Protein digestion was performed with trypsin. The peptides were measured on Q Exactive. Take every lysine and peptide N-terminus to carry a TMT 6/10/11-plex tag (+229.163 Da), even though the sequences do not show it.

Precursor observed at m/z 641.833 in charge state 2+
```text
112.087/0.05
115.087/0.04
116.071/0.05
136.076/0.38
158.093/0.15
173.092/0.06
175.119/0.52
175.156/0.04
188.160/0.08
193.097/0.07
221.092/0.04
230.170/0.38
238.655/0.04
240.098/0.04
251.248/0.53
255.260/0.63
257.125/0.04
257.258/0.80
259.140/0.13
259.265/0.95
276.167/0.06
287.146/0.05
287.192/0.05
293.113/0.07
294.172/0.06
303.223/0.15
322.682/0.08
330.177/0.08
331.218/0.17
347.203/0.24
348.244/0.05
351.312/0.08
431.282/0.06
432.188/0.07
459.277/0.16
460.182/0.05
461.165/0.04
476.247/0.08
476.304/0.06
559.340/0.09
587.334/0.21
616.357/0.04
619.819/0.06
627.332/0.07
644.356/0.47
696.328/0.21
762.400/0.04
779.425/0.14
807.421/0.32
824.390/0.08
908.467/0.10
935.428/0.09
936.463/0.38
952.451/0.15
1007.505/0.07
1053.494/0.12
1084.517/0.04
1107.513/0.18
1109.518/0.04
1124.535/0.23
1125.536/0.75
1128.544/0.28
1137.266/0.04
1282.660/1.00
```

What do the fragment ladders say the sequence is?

The precursor ion (m/z 641.833, charge 2+) has a neutral mass of 1281.651 Da.

y series, C-terminal residue first, counted from water plus a proton (19.018):
y1 175.119: +156.101 = R
y2 276.167: +101.048 = T
y3 347.203: +71.036 = A
y4 476.247: +129.044 = E
y6 696.328: +220.081 = possibly G + Y (order not shown)
y7 824.390: +128.062 = Q
y8 952.451: +128.061 = Q
From the last y ion to the intact peptide (MH+): 330.21 = T with the terminal +229.16

b ladder from the N-terminus, baseline proton = 1.007:
b1 331.218: +330.211 = T with the terminal +229.16
b2 459.277: +128.059 = Q
b3 587.334: +128.057 = Q
b4 644.356: +57.022 = G
b5 807.421: +163.065 = Y
b6 936.463: +129.042 = E
b7 1007.505: +71.042 = A
Remainder from the last b ion to MH+ minus water: 257.14 = possibly R + T (order not shown)

Peptide: TQQGYEATR | calculated mass: 1281.652 Da.

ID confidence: 99%
Assigned peaks:
112.087 immonium R-NH3
136.076 immonium Y
158.093 y1-NH3
175.119 y1
230.170 whole tag
259.140 y2-NH3
276.167 y2
303.223 a1
330.177 y3-NH3
331.218 b1
347.203 y3
431.282 a2
459.277 b2
476.247 y4
559.340 a3
587.334 b3
616.357 a4
627.332 b4-NH3
644.356 b4
696.328 y6
779.425 a5
807.421 b5
824.390 y7
908.467 a6
935.428 y8-NH3
936.463 b6
952.451 y8
1007.505 b7
1282.660 precursor